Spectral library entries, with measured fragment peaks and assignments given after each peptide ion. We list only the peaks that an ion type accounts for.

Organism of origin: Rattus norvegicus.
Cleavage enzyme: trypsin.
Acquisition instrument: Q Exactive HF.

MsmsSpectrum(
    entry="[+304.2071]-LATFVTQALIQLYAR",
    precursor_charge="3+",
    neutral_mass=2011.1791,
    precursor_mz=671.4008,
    mass_to_charge=[120.081,136.076,175.119,183.113,201.123,212.103,230.113,235.108,242.150,246.156,301.150,305.214,355.234,409.220,418.299,489.336,522.304,572.373,590.383,633.335,650.362,709.458,719.442,737.452,763.446,836.520,876.530,919.559,937.568,947.567,1058.603,1065.627,1075.626,1136.663,1176.674],
    rel_int=[0.69,0.30,0.19,0.07,0.08,0.04,0.18,0.05,0.10,0.08,0.08,0.10,0.08,0.13,0.14,0.18,0.18,0.29,0.58,0.08,0.38,0.12,0.27,1.00,0.61,0.54,0.58,0.29,0.17,0.57,0.08,0.06,0.24,0.22,0.28],
    ann=["imm. F","imm. Y","y1","int. VT-H2O","int. VT","int. TQ-H2O","int. TQ","int. YA","int. IQ","y2","int. TQA","whole tag","int. LIQ","y3","b1","b2","y4","b3-H2O","b3","y5-NH3","y5","a4","b4-H2O","b4","y6","b5","y7","b6-H2O","b6","y8","y9-NH3","b7","y9","b8","y10"]
)
Reliability: 0.99

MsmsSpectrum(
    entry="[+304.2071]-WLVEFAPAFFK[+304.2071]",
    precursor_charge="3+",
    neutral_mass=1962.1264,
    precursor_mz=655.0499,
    mass_to_charge=[120.081,141.102,169.097,229.118,240.134,249.123,277.118,305.214,316.165,451.320,463.299,491.294,576.385,598.388,604.378,675.451,703.446,745.457,804.493,816.493,832.488,913.546,951.563,979.557,1050.594],
    rel_int=[0.79,0.20,0.28,0.03,0.02,0.02,0.02,0.07,0.09,0.40,0.03,0.15,0.02,0.44,0.40,0.03,0.39,0.35,0.06,0.20,1.00,0.39,0.06,0.28,0.26],
    ann=["imm. F","int. AP-CO","int. AP","int. VE","int. APA","int. EF-CO","int. EF","whole tag","int. FAP","y1","a1","b1","a2","y2","b2","a3","b3","y3","a4","y4","b4","y5","a5","b5","b6"]
)
Reliability: 0.99

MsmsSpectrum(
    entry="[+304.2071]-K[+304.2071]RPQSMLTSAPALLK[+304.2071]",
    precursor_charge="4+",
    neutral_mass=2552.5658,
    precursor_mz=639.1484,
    mass_to_charge=[141.102,169.097,282.181,305.214,451.320,564.403,677.488,748.525,845.577,1188.733,1308.806,1319.776,1336.800,1421.890,1449.885,1522.942,1532.922,1550.933,1609.969,1619.953,1637.964,1681.006,1690.991,1691.971,1709.000,1788.042,1806.054,1849.097,1859.073,1877.090,1990.173],
    rel_int=[0.09,0.15,0.06,0.04,0.53,0.41,0.16,0.10,0.12,0.02,0.03,0.02,0.07,0.05,0.13,0.04,0.06,0.28,0.17,0.45,0.78,0.33,0.36,0.02,1.00,0.01,0.11,0.09,0.01,0.39,0.03],
    ann=["int. AP-CO","int. AP","int. PAL","whole tag","y1","y2","y3","y4","y5","b5-NH3","a6","b6-NH3","b6","a7","b7","a8","b8-H2O","b8","a9","b9-H2O","b9","a10","b10-H2O","b10-NH3","b10","b11-H2O","b11","a12","b12-H2O","b12","b13"]
)
Reliability: 0.99

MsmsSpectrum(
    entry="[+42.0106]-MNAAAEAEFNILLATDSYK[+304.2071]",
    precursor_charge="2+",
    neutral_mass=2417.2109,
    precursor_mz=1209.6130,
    mass_to_charge=[120.081,174.058,186.087,201.087,288.101,305.214,331.143,343.161,359.138,413.149,430.175,451.320,501.212,614.383,630.255,701.292,701.415,816.442,830.334,899.482,917.490,970.516,977.403,988.527,1101.611,1204.530,1214.695,1327.780,1441.824,1588.890,1717.936,1788.968],
    rel_int=[0.05,0.08,0.04,0.04,0.30,0.07,0.05,0.05,0.82,0.05,1.00,0.43,0.61,0.19,0.49,0.36,0.44,0.26,0.19,0.04,0.49,0.07,0.05,0.69,0.43,0.32,0.42,0.09,0.14,0.11,0.05,0.03],
    ann=["imm. F","b1","int. NA","int. AE","b2","whole tag","a3","int. AAAE","b3","b4-NH3","b4","y1","b5","y2","b6","b7","y3","y4","b8","y5-H2O","y5","y6-H2O","b9","y6","y7","b11","y8","y9","y10","y11","y12","y13"]
)
Reliability: 0.99